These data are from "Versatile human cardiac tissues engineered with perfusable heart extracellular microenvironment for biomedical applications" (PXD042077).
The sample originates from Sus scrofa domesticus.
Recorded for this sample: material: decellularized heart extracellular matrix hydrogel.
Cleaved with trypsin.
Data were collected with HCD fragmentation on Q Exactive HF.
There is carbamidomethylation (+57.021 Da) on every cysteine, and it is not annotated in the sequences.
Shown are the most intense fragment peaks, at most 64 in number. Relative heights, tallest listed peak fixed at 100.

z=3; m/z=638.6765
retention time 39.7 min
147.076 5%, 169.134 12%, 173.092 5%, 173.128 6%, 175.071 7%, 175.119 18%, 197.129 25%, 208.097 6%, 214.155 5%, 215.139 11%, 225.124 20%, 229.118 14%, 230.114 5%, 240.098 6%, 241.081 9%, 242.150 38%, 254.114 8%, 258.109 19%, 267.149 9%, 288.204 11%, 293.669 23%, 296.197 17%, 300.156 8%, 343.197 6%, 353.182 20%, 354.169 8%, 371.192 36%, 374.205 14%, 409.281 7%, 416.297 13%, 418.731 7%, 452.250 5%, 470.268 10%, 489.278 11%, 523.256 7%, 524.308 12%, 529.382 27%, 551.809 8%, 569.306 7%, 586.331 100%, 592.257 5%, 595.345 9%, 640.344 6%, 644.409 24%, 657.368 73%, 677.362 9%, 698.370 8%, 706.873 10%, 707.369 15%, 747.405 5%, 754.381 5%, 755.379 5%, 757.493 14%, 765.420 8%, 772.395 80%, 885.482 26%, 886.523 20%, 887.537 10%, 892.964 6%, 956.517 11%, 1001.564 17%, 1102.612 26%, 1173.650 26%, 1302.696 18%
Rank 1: LQELQEATDELDLKLR
Estimated confidence: high, 99%
Also possible: -
Calculated mass: 1913.0106 Da | Precursor mass error: -1.5 ppm | Share of listed intensity explained: 35% | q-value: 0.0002
Ion assignments: y1 at 175.119 | a2 at 214.155 | b2-17 at 225.124 | b2 at 242.150 | y2 at 288.204 | a3 at 343.197 | b3-18 at 353.182 | b3-17 at 354.169 | b3 at 371.192 | y3 at 416.297 | y4 at 529.382 | y9^2+ at 551.809 | y5 at 644.409 | y12-18^2+ at 706.873 | y12-17^2+ at 707.369 | y6 at 757.493 | y8 at 1001.564 | y9 at 1102.612 | y10 at 1173.650 | y11 at 1302.696